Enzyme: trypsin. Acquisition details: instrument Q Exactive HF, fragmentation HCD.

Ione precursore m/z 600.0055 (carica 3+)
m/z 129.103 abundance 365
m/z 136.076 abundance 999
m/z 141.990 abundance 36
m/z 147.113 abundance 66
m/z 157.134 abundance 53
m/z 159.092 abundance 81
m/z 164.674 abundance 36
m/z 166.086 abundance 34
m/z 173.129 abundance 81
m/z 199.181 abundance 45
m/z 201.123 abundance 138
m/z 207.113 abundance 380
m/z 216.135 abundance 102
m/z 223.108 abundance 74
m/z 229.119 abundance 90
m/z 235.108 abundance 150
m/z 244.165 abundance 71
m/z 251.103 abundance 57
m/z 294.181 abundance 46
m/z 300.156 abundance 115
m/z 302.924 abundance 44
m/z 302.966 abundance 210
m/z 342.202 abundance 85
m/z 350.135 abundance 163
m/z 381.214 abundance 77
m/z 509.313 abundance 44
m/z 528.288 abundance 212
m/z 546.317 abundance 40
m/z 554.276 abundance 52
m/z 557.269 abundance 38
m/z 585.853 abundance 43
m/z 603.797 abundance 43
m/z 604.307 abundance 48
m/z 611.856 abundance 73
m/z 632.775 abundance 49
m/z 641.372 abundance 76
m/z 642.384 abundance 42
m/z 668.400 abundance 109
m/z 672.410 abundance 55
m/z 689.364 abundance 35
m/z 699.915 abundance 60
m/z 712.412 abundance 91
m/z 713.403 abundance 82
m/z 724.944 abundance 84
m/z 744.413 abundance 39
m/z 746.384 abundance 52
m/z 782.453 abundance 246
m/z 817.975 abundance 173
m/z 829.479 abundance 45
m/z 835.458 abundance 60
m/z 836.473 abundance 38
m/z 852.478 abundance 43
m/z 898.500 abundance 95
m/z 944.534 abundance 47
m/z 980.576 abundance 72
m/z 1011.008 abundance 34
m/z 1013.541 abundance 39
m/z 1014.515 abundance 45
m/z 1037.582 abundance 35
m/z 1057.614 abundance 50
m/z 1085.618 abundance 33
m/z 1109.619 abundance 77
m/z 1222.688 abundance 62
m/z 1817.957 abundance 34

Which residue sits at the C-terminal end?
The residue is phenylalanine (F).

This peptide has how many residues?
Peptide length = 15 residues.

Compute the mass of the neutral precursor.
1796.995 Da, calculated as (m/z − 1.00728) × 3.

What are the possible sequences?
YADLLLEKETLKSKF (confidence 99%)

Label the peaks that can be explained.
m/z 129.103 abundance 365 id unassigned
m/z 136.076 abundance 999 id imm. Y
m/z 141.990 abundance 36 id unassigned
m/z 147.113 abundance 66 id unassigned
m/z 157.134 abundance 53 id unassigned
m/z 159.092 abundance 81 id unassigned
m/z 164.674 abundance 36 id unassigned
m/z 166.086 abundance 34 id y(1)
m/z 173.129 abundance 81 id unassigned
m/z 199.181 abundance 45 id unassigned
m/z 201.123 abundance 138 id int(DL-CO)
m/z 207.113 abundance 380 id a(2)
m/z 216.135 abundance 102 id int(KS)
m/z 223.108 abundance 74 id unassigned
m/z 229.119 abundance 90 id int(DL)
m/z 235.108 abundance 150 id b(2)
m/z 244.165 abundance 71 id unassigned
m/z 251.103 abundance 57 id unassigned
m/z 294.181 abundance 46 id y(2)
m/z 300.156 abundance 115 id int(ADL)
m/z 302.924 abundance 44 id unassigned
m/z 302.966 abundance 210 id unassigned
m/z 342.202 abundance 85 id int(DLL)
m/z 350.135 abundance 163 id b(3)
m/z 381.214 abundance 77 id y(3)
m/z 509.313 abundance 44 id y(4)
m/z 528.288 abundance 212 id unassigned
m/z 546.317 abundance 40 id unassigned
m/z 554.276 abundance 52 id unassigned
m/z 557.269 abundance 38 id unassigned
m/z 585.853 abundance 43 id unassigned
m/z 603.797 abundance 43 id unassigned
m/z 604.307 abundance 48 id unassigned
m/z 611.856 abundance 73 id y(10)++
m/z 632.775 abundance 49 id unassigned
m/z 641.372 abundance 76 id unassigned
m/z 642.384 abundance 42 id unassigned
m/z 668.400 abundance 109 id y(11)++
m/z 672.410 abundance 55 id unassigned
m/z 689.364 abundance 35 id unassigned
m/z 699.915 abundance 60 id unassigned
m/z 712.412 abundance 91 id unassigned
m/z 713.403 abundance 82 id unassigned
m/z 724.944 abundance 84 id y(12)++
m/z 744.413 abundance 39 id b(13)-NH3++
m/z 746.384 abundance 52 id unassigned
m/z 782.453 abundance 246 id y(13)++
m/z 817.975 abundance 173 id y(14)++
m/z 829.479 abundance 45 id unassigned
m/z 835.458 abundance 60 id y(7)-NH3
m/z 836.473 abundance 38 id unassigned
m/z 852.478 abundance 43 id y(7)
m/z 898.500 abundance 95 id unassigned
m/z 944.534 abundance 47 id unassigned
m/z 980.576 abundance 72 id y(8)
m/z 1011.008 abundance 34 id unassigned
m/z 1013.541 abundance 39 id unassigned
m/z 1014.515 abundance 45 id unassigned
m/z 1037.582 abundance 35 id unassigned
m/z 1057.614 abundance 50 id unassigned
m/z 1085.618 abundance 33 id unassigned
m/z 1109.619 abundance 77 id y(9)
m/z 1222.688 abundance 62 id y(10)
m/z 1817.957 abundance 34 id unassigned